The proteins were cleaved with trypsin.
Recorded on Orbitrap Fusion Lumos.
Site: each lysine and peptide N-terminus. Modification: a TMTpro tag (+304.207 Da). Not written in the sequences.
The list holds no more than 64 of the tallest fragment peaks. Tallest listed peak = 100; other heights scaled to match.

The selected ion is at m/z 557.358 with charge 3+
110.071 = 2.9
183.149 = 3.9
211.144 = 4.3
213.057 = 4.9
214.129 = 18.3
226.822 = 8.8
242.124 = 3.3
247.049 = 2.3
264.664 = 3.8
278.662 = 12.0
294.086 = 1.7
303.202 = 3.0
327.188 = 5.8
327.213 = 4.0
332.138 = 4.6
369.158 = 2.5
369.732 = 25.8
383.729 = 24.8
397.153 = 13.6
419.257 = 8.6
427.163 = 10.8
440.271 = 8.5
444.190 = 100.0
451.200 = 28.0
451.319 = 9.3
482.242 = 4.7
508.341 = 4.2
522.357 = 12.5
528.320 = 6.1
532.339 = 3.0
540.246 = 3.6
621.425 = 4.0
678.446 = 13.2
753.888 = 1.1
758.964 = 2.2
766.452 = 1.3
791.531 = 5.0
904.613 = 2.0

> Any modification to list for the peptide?
No.

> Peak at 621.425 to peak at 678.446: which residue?
With a residue mass of 57.021, glycine (G) matches the gap of 57.021.

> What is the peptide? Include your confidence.
* NHPLLLGVAK	high

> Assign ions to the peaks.
* 110.07 = imm H
* 278.66 = b2(2+)
* 327.19 = b3(2+)
* 383.73 = b4(2+)
* 419.26 = b1
* 440.27 = b5(2+)
* 451.32 = y1
* 522.36 = y2
* 528.32 = a2
* 621.43 = y3
* 678.45 = y4
* 766.45 = b4
* 791.53 = y5
* 904.61 = y6

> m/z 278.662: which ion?
m/z: 278.662 | Ion: b2(2+) | Description: the first 2 residues (NH), charge 2+